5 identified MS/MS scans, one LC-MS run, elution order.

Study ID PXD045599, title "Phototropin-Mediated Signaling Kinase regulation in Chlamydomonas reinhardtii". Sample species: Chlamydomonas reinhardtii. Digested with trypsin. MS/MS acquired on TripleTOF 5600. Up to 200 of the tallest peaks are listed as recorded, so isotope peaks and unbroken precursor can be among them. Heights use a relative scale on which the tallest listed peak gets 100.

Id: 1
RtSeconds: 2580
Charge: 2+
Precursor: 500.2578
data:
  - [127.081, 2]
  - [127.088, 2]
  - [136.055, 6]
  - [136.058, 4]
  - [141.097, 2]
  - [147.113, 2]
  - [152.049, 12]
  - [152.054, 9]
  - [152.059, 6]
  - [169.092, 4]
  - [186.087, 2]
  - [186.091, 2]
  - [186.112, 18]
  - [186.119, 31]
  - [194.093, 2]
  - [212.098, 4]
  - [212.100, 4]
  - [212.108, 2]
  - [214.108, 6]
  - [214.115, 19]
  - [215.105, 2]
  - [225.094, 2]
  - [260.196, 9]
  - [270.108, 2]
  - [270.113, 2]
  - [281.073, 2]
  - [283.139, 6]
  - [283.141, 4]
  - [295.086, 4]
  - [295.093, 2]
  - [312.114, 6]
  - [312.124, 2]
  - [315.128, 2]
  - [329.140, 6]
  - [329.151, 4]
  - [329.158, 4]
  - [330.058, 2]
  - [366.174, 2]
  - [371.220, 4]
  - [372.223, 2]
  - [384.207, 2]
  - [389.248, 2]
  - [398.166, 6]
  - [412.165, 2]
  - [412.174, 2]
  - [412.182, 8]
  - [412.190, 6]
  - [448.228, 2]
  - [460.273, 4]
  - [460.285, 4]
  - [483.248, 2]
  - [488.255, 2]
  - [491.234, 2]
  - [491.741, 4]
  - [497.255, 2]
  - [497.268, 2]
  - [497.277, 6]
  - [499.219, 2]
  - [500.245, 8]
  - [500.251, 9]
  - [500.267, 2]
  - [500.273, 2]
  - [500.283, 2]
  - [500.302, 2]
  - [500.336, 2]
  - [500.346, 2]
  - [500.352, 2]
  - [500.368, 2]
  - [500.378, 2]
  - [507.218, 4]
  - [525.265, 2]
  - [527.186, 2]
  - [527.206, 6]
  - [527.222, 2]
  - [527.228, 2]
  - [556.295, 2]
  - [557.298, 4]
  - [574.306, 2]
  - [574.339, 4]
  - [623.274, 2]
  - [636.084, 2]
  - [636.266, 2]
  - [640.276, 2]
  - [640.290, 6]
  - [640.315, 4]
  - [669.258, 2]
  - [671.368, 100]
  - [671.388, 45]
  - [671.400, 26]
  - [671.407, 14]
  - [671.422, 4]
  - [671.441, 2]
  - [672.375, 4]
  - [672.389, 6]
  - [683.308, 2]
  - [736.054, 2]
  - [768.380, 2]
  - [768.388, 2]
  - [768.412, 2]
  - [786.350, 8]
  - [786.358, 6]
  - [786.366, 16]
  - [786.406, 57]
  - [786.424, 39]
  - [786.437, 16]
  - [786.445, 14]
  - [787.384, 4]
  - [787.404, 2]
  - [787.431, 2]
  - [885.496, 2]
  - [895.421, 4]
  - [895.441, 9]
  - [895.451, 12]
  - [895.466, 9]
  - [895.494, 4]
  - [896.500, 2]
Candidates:
1) NVDPNAELK (0.90)
Peak identities: y1 147.113, b2 214.115, y2 260.196, internal PNA 283.139, b3-NH3 312.114, internal NAE 315.128, b3 329.151, y3-H2O 371.220, y3-H2O isotope 372.223, internal DPNA 398.166, internal PNAE 412.182, y4 460.273, precursor-NH3++ 491.741, internal PNAEL 525.265, y5-NH3 557.298, y5 574.306, y6 671.368, y7-H2O 768.388, y7 786.406

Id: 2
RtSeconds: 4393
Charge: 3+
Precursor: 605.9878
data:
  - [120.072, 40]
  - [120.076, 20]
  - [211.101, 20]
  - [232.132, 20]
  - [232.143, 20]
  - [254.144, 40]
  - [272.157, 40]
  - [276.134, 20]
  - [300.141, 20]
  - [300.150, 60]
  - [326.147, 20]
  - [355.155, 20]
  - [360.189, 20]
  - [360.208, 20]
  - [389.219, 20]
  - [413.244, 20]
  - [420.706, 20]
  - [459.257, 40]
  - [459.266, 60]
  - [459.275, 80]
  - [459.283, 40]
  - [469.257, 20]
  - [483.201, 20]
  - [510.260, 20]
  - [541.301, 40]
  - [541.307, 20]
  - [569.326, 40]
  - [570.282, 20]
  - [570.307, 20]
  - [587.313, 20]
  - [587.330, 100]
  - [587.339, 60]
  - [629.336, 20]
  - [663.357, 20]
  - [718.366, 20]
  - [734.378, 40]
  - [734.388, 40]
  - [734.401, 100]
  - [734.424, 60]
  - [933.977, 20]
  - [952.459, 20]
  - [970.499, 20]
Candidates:
1) ADLLQQNGEIFQVQGR (0.90)
Peak identities: y2 232.143, a3 272.157, b3 300.150, y3 360.208, internal IFQ 389.219, b4 413.244, y4 459.266, b5 541.301, y5-NH3 570.307, y5 587.330, y11-H2O++ 629.336, y6 734.401, b9-NH3 952.459

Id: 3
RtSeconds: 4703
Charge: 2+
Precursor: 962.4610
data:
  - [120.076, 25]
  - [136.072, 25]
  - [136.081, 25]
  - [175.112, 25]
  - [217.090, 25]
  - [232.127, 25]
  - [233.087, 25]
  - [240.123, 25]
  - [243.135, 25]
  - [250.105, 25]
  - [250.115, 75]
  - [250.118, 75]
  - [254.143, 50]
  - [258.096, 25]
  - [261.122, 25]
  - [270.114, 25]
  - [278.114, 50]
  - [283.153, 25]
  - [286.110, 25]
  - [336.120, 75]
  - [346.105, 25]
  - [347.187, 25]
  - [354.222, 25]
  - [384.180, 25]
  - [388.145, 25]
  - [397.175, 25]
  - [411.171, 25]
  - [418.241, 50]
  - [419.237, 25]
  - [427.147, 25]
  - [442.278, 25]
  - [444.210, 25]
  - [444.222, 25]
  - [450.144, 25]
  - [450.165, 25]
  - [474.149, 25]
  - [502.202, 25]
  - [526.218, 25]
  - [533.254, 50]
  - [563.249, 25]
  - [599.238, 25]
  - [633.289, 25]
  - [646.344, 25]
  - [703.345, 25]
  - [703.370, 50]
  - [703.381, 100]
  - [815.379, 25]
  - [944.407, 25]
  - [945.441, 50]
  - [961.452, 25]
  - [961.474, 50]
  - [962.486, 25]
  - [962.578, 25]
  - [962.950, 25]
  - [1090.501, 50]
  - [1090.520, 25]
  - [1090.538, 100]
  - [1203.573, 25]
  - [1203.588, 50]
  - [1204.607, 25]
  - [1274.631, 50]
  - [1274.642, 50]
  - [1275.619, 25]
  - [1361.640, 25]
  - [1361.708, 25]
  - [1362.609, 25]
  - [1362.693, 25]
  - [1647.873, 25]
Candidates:
1) NYGDLSALEEEGLDAAEK (0.99)
Peak identities: a2 250.118, b2 278.114, internal YGD 336.120, y3 347.187, b4 450.165, y5 533.254, b5 563.249, y6 646.344, y7 703.370, y8-NH3 815.379, y9-NH3 944.407, b9-H2O 945.441, y10 1090.501, y11 1203.573, y12 1274.631, y13 1361.640

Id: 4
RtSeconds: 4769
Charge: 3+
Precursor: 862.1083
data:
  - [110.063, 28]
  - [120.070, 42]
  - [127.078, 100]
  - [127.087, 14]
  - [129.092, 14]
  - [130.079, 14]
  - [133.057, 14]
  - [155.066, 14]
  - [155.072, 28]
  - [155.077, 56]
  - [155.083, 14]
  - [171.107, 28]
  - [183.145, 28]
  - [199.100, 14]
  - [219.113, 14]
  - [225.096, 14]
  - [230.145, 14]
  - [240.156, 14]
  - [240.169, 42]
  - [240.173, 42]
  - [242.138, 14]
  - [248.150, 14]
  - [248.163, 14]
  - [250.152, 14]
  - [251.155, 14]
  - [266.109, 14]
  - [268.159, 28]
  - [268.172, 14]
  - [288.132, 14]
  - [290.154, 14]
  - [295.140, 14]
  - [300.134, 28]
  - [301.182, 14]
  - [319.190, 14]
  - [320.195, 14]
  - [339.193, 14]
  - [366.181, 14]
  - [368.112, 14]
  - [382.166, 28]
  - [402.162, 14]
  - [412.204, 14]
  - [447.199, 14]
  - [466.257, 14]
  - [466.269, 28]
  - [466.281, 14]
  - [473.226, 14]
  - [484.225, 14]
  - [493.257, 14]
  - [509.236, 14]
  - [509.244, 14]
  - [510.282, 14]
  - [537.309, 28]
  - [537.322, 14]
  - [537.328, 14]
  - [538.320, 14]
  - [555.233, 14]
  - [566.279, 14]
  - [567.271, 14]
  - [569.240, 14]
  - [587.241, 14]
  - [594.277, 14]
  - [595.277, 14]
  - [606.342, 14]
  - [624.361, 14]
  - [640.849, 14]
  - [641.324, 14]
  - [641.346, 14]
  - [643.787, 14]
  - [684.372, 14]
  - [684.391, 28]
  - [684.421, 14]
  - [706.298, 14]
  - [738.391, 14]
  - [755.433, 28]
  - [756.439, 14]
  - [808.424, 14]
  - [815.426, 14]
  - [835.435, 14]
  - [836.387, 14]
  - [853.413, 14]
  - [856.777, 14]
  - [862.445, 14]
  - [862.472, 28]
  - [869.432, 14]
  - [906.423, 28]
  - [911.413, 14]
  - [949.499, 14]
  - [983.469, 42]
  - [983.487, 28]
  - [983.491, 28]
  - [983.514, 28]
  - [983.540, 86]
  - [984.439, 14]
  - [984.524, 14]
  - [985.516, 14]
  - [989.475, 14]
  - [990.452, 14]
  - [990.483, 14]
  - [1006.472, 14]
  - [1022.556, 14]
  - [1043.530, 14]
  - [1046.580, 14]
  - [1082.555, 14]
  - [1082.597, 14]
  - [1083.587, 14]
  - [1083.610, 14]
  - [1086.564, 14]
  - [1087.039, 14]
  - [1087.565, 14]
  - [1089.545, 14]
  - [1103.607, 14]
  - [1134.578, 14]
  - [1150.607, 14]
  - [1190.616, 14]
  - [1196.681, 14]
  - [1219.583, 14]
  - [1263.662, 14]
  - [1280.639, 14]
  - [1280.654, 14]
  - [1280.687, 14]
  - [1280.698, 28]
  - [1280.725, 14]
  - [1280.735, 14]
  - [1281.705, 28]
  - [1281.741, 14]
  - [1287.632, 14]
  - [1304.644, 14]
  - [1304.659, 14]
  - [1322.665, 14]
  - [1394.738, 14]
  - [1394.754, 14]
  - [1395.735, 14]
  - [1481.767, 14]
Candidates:
1) GPIQNLDDHLSNPTVNNAFAFATK (0.90)
Peak identities: a2 127.087, b2 155.083, a3 240.169, y2 248.163, b3-H2O 250.152, b3 268.172, y3-H2O 301.182, y4 466.269, y5 537.309, y12++ 640.849, y12++ isotope 641.346, y6 684.372, b7 738.391, b8-NH3 836.387, b8 853.413, b17-H2O++ 906.423, y9 983.491, b9 990.452, y10 1082.555, b23++ 1219.583, y12-NH3 1263.662, y12 1280.687, b12 1304.644, y13 1394.738, y13 isotope 1395.735, y14 1481.767

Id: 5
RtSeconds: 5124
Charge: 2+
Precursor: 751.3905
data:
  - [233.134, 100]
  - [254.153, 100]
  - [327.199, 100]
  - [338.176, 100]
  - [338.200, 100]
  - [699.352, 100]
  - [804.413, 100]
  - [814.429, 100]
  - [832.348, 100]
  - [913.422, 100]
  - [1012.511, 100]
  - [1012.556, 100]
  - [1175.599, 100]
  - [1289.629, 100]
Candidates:
1) LVNYVVDFVDYR (0.90)
Peak identities: b3 327.199, y2 338.176, y5 699.352, y8 1012.511, y10 1289.629